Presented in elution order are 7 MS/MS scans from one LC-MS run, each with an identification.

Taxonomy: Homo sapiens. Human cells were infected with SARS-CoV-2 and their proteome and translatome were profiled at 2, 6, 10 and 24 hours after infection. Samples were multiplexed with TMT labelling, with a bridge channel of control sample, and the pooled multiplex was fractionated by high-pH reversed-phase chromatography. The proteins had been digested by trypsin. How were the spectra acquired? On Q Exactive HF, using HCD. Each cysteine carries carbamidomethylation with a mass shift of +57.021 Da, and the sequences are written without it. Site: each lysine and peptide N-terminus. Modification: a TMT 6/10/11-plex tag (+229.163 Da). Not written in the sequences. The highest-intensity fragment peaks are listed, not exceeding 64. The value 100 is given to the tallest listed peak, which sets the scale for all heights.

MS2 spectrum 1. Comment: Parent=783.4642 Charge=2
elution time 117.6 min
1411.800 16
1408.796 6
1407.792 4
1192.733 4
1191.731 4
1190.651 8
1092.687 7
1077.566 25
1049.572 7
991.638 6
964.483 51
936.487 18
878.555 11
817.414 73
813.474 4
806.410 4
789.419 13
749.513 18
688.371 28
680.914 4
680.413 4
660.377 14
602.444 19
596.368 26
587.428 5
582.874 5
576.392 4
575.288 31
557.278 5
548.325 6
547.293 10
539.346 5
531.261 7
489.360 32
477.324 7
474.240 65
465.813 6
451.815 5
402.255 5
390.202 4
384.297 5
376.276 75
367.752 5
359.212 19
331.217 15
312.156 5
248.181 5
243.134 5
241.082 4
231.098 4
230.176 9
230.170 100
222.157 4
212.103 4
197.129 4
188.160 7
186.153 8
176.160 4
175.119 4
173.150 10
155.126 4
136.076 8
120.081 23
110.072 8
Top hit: EDTLQ(deam)FLIK
Match confidence: 0.99
Mass error: +1.3 ppm
Bond coverage: 8 of 8
Observed mass: 1564.914 Da
Residues whose order the peaks leave open: none
Explained peaks:
1411.800 16 "?"
1408.796 6 "?"
1407.792 4 "?"
1192.733 4 "?"
1191.731 4 "?"
1190.651 8 "b8+"
1092.687 7 "y7+"
1077.566 25 "b7+"
1049.572 7 "a7+"
991.638 6 "y6+"
964.483 51 "b6+"
936.487 18 "a6+"
878.555 11 "y5+"
817.414 73 "b5+"
813.474 4 "?"
806.410 4 "?"
789.419 13 "a5+"
749.513 18 "y4+"
688.371 28 "b4+"
680.914 4 "?"
680.413 4 "?"
660.377 14 "a4+"
602.444 19 "y3+"
596.368 26 "?"
587.428 5 "?"
582.874 5 "?"
576.392 4 "?"
575.288 31 "b3+"
557.278 5 "b3-H2O+"
548.325 6 "?"
547.293 10 "a3+"
539.346 5 "?"
531.261 7 "?"
489.360 32 "y2+"
477.324 7 "?"
474.240 65 "b2+"
465.813 6 "?"
451.815 5 "?"
402.255 5 "?"
390.202 4 "int(LQ(deam)F)"
384.297 5 "?"
376.276 75 "y1+"
367.752 5 "?"
359.212 19 "b1+"
331.217 15 "a1+"
312.156 5 "?"
248.181 5 "?"
243.134 5 "int(LQ(deam))"
241.082 4 "?"
231.098 4 "?"
230.176 9 "?"
230.170 100 "intact tag"
222.157 4 "?"
212.103 4 "?"
197.129 4 "?"
188.160 7 "?"
186.153 8 "?"
176.160 4 "?"
175.119 4 "?"
173.150 10 "?"
155.126 4 "?"
136.076 8 "?"
120.081 23 "imm F"
110.072 8 "?"

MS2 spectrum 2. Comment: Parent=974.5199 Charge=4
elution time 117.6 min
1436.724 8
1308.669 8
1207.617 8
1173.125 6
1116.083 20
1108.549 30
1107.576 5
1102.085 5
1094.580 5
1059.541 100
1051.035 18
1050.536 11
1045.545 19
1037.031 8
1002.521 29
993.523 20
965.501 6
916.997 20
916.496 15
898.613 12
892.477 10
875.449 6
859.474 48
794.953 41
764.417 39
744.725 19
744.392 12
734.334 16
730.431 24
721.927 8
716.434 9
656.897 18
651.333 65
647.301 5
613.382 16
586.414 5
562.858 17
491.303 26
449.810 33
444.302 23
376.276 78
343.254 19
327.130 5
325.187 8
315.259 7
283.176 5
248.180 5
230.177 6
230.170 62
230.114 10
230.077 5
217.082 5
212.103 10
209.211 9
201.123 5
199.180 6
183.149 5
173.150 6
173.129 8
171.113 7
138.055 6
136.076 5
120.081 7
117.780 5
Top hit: LTPKPETSFEENDGNIILGATVDTQLCDK via the M+2 peak
Match confidence: 0.99
Bond coverage: 23 of 28
Observed mass: 3894.050 Da (M+2 peak)
Residues whose order the peaks leave open: P3-K4, P5-E6, D13-G14, G19-A20
Explained peaks:
1436.724 8 "y11+"
1308.669 8 "y9+"
1207.617 8 "y8+"
1173.125 6 "?"
1116.083 20 "b16++"
1108.549 30 "y7+"
1107.576 5 "b16-NH3++"
1102.085 5 "?"
1094.580 5 "?"
1059.541 100 "b15++"
1051.035 18 "b15-NH3++"
1050.536 11 "b15-H2O++"
1045.545 19 "?"
1037.031 8 "?"
1002.521 29 "b14++"
993.523 20 "y6+"
965.501 6 "b13-NH3++"
916.997 20 "b12++ iso1"
916.496 15 "b12++"
898.613 12 "b4+"
892.477 10 "y5+"
875.449 6 "y5-NH3+"
859.474 48 "b11++"
794.953 41 "b10++"
764.417 39 "y4+"
744.725 19 "?"
744.392 12 "?"
734.334 16 "?"
730.431 24 "b9++"
721.927 8 "?"
716.434 9 "?"
656.897 18 "b8++"
651.333 65 "y3+"
647.301 5 "?"
613.382 16 "b7++"
586.414 5 "?"
562.858 17 "b6++"
491.303 26 "y2+"
449.810 33 "b4++"
444.302 23 "b2+"
376.276 78 "y1+"
343.254 19 "b1+"
327.130 5 "?"
325.187 8 "?"
315.259 7 "a1+"
283.176 5 "?"
248.180 5 "?"
230.177 6 "?"
230.170 62 "intact tag"
230.114 10 "int(TQ)"
230.077 5 "int(ND)"
217.082 5 "int(DT)"
212.103 10 "int(TQ-H2O)"
209.211 9 "?"
201.123 5 "int(TV)"
199.180 6 "?"
183.149 5 "?"
173.150 6 "?"
173.129 8 "int(TV-CO)"
171.113 7 "int(LG)"
138.055 6 "?"
136.076 5 "?"
120.081 7 "imm F"
117.780 5 "?"

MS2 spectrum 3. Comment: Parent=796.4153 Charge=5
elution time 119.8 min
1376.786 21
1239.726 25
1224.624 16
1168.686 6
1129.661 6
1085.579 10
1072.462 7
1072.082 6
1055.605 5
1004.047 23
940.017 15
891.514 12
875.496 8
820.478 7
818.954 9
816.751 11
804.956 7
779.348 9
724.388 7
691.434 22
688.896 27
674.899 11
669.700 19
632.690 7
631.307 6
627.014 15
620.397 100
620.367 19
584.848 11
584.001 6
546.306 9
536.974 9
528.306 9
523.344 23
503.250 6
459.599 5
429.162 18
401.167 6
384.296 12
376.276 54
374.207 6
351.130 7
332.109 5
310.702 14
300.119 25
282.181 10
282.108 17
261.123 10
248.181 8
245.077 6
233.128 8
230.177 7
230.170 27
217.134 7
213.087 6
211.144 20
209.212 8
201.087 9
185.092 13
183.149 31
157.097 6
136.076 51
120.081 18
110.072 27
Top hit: RIEVEQALAHPYLEQYYDPSDEPIAEAPFK via the M+1 peak
Match confidence: 0.99
Bond coverage: 16 of 29
Observed mass: 3977.040 Da (M+1 peak)
Residues whose order the peaks leave open: R1-A7, P11-Y12, Y17-D18, P19-I24
Explained peaks:
1376.786 21 "b10+"
1239.726 25 "b9+"
1224.624 16 "b18++"
1168.686 6 "b8+"
1129.661 6 "?"
1085.579 10 "b16++"
1072.462 7 "?"
1072.082 6 "?"
1055.605 5 "b7+"
1004.047 23 "b15++"
940.017 15 "b14++"
891.514 12 "y6+"
875.496 8 "b13++"
820.478 7 "y5+"
818.954 9 "b12++"
816.751 11 "b18+++"
804.956 7 "?"
779.348 9 "?"
724.388 7 "?"
691.434 22 "y4+"
688.896 27 "b10++"
674.899 11 "?"
669.700 19 "b15+++"
632.690 7 "?"
631.307 6 "int(PYLEQ)"
627.014 15 "b14+++"
620.397 100 "y3+"
620.367 19 "b9++"
584.848 11 "b8++"
584.001 6 "b13+++"
546.306 9 "b12+++"
536.974 9 "?"
528.306 9 "b7++"
523.344 23 "y2+"
503.250 6 "int(PYLE)"
459.599 5 "b10+++"
429.162 18 "int(PSDE)"
401.167 6 "?"
384.296 12 "?"
376.276 54 "y1+"
374.207 6 "int(PYL)"
351.130 7 "?"
332.109 5 "int(SDE)"
310.702 14 "y3++"
300.119 25 "int(DPS)"
282.181 10 "int(PIA)"
282.108 17 "int(DPS-H2O)"
261.123 10 "int(PY)"
248.181 8 "?"
245.077 6 "int(DE)"
233.128 8 "int(PY-CO)"
230.177 7 "?"
230.170 27 "intact tag"
217.134 7 "?"
213.087 6 "int(DP)"
211.144 20 "int(PI)"
209.212 8 "?"
201.087 9 "int(AE)"
185.092 13 "int(PS)"
183.149 31 "int(PI-CO)"
157.097 6 "int(PS-CO)"
136.076 51 "imm Y"
120.081 18 "imm F"
110.072 27 "imm H"

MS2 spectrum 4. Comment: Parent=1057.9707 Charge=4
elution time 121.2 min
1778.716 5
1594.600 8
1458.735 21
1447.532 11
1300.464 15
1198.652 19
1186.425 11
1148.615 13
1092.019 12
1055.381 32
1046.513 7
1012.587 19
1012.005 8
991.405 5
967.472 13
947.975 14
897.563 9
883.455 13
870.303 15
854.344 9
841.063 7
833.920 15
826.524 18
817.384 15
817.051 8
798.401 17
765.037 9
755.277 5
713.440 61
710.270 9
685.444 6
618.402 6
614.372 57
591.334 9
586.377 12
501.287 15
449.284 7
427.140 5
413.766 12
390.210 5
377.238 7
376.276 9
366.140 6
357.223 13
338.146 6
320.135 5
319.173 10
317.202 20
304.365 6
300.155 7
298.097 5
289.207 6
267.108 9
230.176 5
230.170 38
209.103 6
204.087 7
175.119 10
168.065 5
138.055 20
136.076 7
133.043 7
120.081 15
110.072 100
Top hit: SPSIVLADADMEHAVEQCHEALFFNMGQCCCAGSR via the M+2 peak
Match confidence: 0.99
Bond coverage: 27 of 34
Observed mass: 4227.854 Da (M+2 peak)
Residues whose order the peaks leave open: P2-S3, A9-D10, M11-E12, H19-E20, G27-Q28, G33-S34
Explained peaks:
1778.716 5 "y15+"
1594.600 8 "y13+"
1458.735 21 "b12+"
1447.532 11 "y12+"
1300.464 15 "y11+"
1198.652 19 "b10+"
1186.425 11 "y10+"
1148.615 13 "?"
1092.019 12 "b18++"
1055.381 32 "y9+"
1046.513 7 "?"
1012.587 19 "b8+"
1012.005 8 "b17++"
991.405 5 "?"
967.472 13 "?"
947.975 14 "b16++"
897.563 9 "b7+"
883.455 13 "b15++"
870.303 15 "y7+"
854.344 9 "y14++"
841.063 7 "?"
833.920 15 "b14++"
826.524 18 "b6+"
817.384 15 "b20+++ iso1"
817.051 8 "b20+++"
798.401 17 "b13++"
765.037 9 "?"
755.277 5 "?"
713.440 61 "b5+"
710.270 9 "y6+"
685.444 6 "a5+"
618.402 6 "?"
614.372 57 "b4+"
591.334 9 "?"
586.377 12 "a4+"
501.287 15 "b3+"
449.284 7 "?"
427.140 5 "y7-NH3++"
413.766 12 "?"
390.210 5 "y4+"
377.238 7 "?"
376.276 9 "?"
366.140 6 "?"
357.223 13 "?"
338.146 6 "int(EHA)"
320.135 5 "int(EHA-H2O)"
319.173 10 "y3+"
317.202 20 "b1+"
304.365 6 "?"
300.155 7 "int(LAD)"
298.097 5 "int(CH)"
289.207 6 "a1+"
267.108 9 "y5-NH3++"
230.176 5 "?"
230.170 38 "intact tag"
209.103 6 "int(HA)"
204.087 7 "?"
175.119 10 "y1+"
168.065 5 "?"
138.055 20 "?"
136.076 7 "?"
133.043 7 "imm C(cam)"
120.081 15 "imm F"
110.072 100 "imm H"

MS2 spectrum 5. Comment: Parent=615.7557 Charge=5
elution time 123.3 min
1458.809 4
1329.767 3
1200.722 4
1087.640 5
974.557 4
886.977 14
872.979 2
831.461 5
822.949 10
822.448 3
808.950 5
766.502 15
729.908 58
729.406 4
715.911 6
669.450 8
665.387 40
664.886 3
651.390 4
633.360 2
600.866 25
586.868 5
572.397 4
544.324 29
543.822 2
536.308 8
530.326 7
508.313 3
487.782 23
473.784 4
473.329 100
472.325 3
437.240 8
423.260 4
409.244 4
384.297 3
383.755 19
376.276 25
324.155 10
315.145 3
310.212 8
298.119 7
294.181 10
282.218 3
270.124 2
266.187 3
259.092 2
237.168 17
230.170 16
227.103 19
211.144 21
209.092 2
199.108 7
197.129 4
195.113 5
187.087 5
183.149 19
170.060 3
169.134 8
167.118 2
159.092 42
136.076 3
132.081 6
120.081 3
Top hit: EKEELIEEWQPEPLVPPVPK via the M+1 peak
Match confidence: 0.99
Bond coverage: 13 of 19
Observed mass: 3073.742 Da (M+1 peak)
Residues whose order the peaks leave open: E1-E3, P11-V15
Explained peaks:
1458.809 4 "b8+"
1329.767 3 "b7+"
1200.722 4 "b6+"
1087.640 5 "b5+"
974.557 4 "b4+"
886.977 14 "b10++"
872.979 2 "?"
831.461 5 "?"
822.949 10 "b9++"
822.448 3 "?"
808.950 5 "?"
766.502 15 "y5+"
729.908 58 "b8++"
729.406 4 "?"
715.911 6 "?"
669.450 8 "y4+"
665.387 40 "b7++"
664.886 3 "?"
651.390 4 "?"
633.360 2 "int(PEPLVP)"
600.866 25 "b6++"
586.868 5 "?"
572.397 4 "y3+"
544.324 29 "b5++"
543.822 2 "?"
536.308 8 "int(PEPLV)"
530.326 7 "?"
508.313 3 "?"
487.782 23 "b4++"
473.784 4 "?"
473.329 100 "y2+"
472.325 3 "?"
437.240 8 "int(PEPL)"
423.260 4 "b3++"
409.244 4 "?"
384.297 3 "?"
383.755 19 "y5++"
376.276 25 "y1+"
324.155 10 "int(PEP)"
315.145 3 "int(WQ)"
310.212 8 "int(PLV)"
298.119 7 "?"
294.181 10 "int(VPP)"
282.218 3 "?"
270.124 2 "?"
266.187 3 "?"
259.092 2 "int(EE)"
237.168 17 "y2++"
230.170 16 "intact tag"
227.103 19 "int(PE)"
211.144 21 "int(PL)"
209.092 2 "int(PE-H2O)"
199.108 7 "int(PE-CO)"
197.129 4 "int(VP)"
195.113 5 "int(PP)"
187.087 5 "?"
183.149 19 "int(PL-CO)"
170.060 3 "?"
169.134 8 "int(VP-CO)"
167.118 2 "int(PP-CO)"
159.092 42 "imm W"
136.076 3 "?"
132.081 6 "?"
120.081 3 "?"

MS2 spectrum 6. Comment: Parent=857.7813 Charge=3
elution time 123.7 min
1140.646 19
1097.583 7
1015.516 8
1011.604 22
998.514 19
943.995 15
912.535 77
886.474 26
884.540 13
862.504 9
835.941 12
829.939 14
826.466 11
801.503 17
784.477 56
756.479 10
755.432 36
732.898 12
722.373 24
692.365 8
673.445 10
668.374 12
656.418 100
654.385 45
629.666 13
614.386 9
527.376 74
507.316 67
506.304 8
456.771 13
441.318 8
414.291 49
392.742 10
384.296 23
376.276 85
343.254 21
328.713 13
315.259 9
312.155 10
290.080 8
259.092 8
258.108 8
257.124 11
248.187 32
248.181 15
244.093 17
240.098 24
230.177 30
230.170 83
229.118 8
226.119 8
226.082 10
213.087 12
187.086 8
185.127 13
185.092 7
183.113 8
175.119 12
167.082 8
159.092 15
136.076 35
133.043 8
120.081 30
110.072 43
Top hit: LALEQQVETANEEMTFMK via the M+1 peak
Match confidence: 0.99
Bond coverage: 14 of 17
Observed mass: 2570.322 Da (M+1 peak)
Residues whose order the peaks leave open: T9-E12
Explained peaks:
1140.646 19 "b8+"
1097.583 7 "?"
1015.516 8 "y6+"
1011.604 22 "b7+"
998.514 19 "?"
943.995 15 "?"
912.535 77 "b6+"
886.474 26 "y5+"
884.540 13 "a6+"
862.504 9 "?"
835.941 12 "?"
829.939 14 "?"
826.466 11 "?"
801.503 17 "?"
784.477 56 "b5+"
756.479 10 "a5+"
755.432 36 "y4+"
732.898 12 "?"
722.373 24 "?"
692.365 8 "?"
673.445 10 "?"
668.374 12 "?"
656.418 100 "b4+"
654.385 45 "y3+"
629.666 13 "?"
614.386 9 "?"
527.376 74 "b3+"
507.316 67 "y2+"
506.304 8 "?"
456.771 13 "?"
441.318 8 "?"
414.291 49 "b2+"
392.742 10 "?"
384.296 23 "?"
376.276 85 "y1+"
343.254 21 "b1+"
328.713 13 "?"
315.259 9 "a1+"
312.155 10 "?"
290.080 8 "?"
259.092 8 "int(EE)"
258.108 8 "int(EQ)"
257.124 11 "int(QQ)"
248.187 32 "?"
248.181 15 "?"
244.093 17 "int(NE)"
240.098 24 "int(EQ-H2O)"
230.177 30 "?"
230.170 83 "intact tag"
229.118 8 "int(VE)"
226.119 8 "?"
226.082 10 "int(NE-H2O)"
213.087 12 "?"
187.086 8 "?"
185.127 13 "int(AL)"
185.092 7 "?"
183.113 8 "?"
175.119 12 "?"
167.082 8 "?"
159.092 15 "?"
136.076 35 "?"
133.043 8 "?"
120.081 30 "imm F"
110.072 43 "?"

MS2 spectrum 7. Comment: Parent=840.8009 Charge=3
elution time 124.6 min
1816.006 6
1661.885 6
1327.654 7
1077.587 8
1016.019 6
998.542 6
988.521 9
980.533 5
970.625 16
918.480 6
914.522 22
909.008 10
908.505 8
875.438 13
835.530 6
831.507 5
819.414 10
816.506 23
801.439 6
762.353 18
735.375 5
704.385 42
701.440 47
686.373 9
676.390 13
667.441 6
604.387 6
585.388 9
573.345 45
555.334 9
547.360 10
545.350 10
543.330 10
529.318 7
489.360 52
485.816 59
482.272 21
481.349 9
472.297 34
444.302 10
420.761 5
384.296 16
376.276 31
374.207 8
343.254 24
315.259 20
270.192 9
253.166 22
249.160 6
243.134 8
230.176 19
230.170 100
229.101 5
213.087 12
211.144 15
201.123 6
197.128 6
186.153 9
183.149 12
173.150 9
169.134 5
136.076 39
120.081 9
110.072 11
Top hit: LETMPLYLEDDIRPDIK via the M+1 peak
Match confidence: 0.99
Bond coverage: 13 of 16
Observed mass: 2519.381 Da (M+1 peak)
Residues whose order the peaks leave open: L8-D10, I12-R13
Explained peaks:
1816.006 6 "y13+"
1661.885 6 "?"
1327.654 7 "?"
1077.587 8 "b7+"
1016.019 6 "b15++"
998.542 6 "?"
988.521 9 "?"
980.533 5 "?"
970.625 16 "y6+"
918.480 6 "?"
914.522 22 "b6+"
909.008 10 "y13++ iso1"
908.505 8 "y13++"
875.438 13 "?"
835.530 6 "?"
831.507 5 "?"
819.414 10 "?"
816.506 23 "?"
801.439 6 "b5+"
762.353 18 "?"
735.375 5 "?"
704.385 42 "b4+"
701.440 47 "y4+"
686.373 9 "b4-H2O+"
676.390 13 "a4+"
667.441 6 "?"
604.387 6 "y3+"
585.388 9 "?"
573.345 45 "b3+"
555.334 9 "b3-H2O+"
547.360 10 "?"
545.350 10 "a3+"
543.330 10 "y7++"
529.318 7 "?"
489.360 52 "y2+"
485.816 59 "y6++"
482.272 21 "int(DIRP)"
481.349 9 "?"
472.297 34 "b2+"
444.302 10 "a2+"
420.761 5 "y5-NH3++"
384.296 16 "?"
376.276 31 "y1+"
374.207 8 "int(PLY)"
343.254 24 "b1+"
315.259 20 "a1+"
270.192 9 "int(IR)"
253.166 22 "?"
249.160 6 "?"
243.134 8 "int(LE)"
230.176 19 "?"
230.170 100 "intact tag"
229.101 5 "int(MP)"
213.087 12 "int(PD)"
211.144 15 "int(PL)"
201.123 6 "?"
197.128 6 "?"
186.153 9 "?"
183.149 12 "int(PL-CO)"
173.150 9 "?"
169.134 5 "?"
136.076 39 "imm Y"
120.081 9 "?"
110.072 11 "?"